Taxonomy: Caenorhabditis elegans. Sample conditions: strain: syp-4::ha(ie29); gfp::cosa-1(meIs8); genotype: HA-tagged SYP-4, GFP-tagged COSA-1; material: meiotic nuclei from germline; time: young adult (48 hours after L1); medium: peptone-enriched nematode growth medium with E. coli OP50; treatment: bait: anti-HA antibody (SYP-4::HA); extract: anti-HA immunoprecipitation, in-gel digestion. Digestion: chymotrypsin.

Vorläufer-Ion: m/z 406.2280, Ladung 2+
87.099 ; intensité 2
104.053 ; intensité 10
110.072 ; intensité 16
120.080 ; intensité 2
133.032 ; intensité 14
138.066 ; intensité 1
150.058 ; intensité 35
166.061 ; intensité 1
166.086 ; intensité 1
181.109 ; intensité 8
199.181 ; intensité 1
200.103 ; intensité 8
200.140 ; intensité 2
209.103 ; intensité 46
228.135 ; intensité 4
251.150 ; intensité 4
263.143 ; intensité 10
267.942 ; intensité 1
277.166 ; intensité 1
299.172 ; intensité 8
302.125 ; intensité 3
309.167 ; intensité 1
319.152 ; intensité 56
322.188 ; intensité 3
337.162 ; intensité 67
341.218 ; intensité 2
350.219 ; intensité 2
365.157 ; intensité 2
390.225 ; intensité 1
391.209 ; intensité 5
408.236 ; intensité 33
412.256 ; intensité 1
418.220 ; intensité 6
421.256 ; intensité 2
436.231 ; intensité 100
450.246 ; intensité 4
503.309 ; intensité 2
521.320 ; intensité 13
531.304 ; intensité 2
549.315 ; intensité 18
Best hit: HAQVIIM
Reliability: 0.99
Also possible: n/a
Precursor mass error: -0.9 ppm
Bonds covered: 5 of 6
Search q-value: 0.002
Protein: Elongation factor 1-alpha (eef-1A.1, P53013)
Organism: Caenorhabditis elegans
Order not fixed by the main ion series: H1-A2
Explained peaks: 150.058 y1; 263.143 y2; 209.103 b2; 337.162 b3; 436.231 b4; 549.315 b5; 319.152 b3-H2O; 418.220 b4-H2O; 531.304 b5-H2O; 181.109 a2; 309.167 a3; 408.236 a4; 521.320 a5; 200.103 internal AQ; 200.140 internal QV-CO; 228.135 internal QV; 299.172 internal AQV; 341.218 internal QVI; 412.256 internal AQVI; 104.053 M immonium; 110.072 H immonium